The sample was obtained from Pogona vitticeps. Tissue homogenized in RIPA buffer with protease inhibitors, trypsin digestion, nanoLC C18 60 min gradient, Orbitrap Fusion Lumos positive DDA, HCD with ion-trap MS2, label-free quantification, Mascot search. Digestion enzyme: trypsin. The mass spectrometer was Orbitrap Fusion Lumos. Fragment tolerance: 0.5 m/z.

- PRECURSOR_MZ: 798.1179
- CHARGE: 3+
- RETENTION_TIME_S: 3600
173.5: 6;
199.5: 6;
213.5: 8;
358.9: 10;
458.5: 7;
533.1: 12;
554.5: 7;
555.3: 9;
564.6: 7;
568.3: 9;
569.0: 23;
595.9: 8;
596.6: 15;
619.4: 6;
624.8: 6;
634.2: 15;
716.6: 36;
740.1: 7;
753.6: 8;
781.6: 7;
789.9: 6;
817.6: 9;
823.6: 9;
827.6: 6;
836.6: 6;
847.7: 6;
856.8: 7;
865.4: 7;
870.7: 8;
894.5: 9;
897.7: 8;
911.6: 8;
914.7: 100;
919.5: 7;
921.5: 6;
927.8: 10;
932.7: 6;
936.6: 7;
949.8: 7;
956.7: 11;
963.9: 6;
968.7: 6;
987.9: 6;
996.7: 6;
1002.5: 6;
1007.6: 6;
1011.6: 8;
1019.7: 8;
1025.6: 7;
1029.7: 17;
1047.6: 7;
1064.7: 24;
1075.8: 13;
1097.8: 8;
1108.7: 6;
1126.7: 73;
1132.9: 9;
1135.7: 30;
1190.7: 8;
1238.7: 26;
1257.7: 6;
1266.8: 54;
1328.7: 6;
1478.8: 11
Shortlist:
1. KLLLREPVDAMPDPTPFLLAR (confidence 0.99)
Theoretical neutral mass: 2391.3348 Da; Precursor mass error: -1.2 ppm; Bonds covered: 12 of 20; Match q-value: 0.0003; Precursor neutral mass: 2391.332 Da; Order not shown by the fragments: L4-E6, P7-V8, F17-R21
Peak identities: y8+ (914.7), y10+ (1126.7), b11+ (1266.8), y6+ or b19+++ (716.6), b10+ (1135.7), b9+ (1064.7), y9+ (1029.7), b11++ (634.2), a5+ (596.6), b9++ (533.1), b13+ (1478.8), y6++ (358.9), y20++ (1132.9), b10++ (568.3), y7+ (817.6), y18++ (1019.7), b6+ (753.6), y9-H2O+ (1011.6), b8+ (949.8), b9-NH3+ (1047.6), y10-H2O+ (1108.7), y11+ (1257.7), b8-NH3+ (932.7), y5+ (619.4), y12+ (1328.7)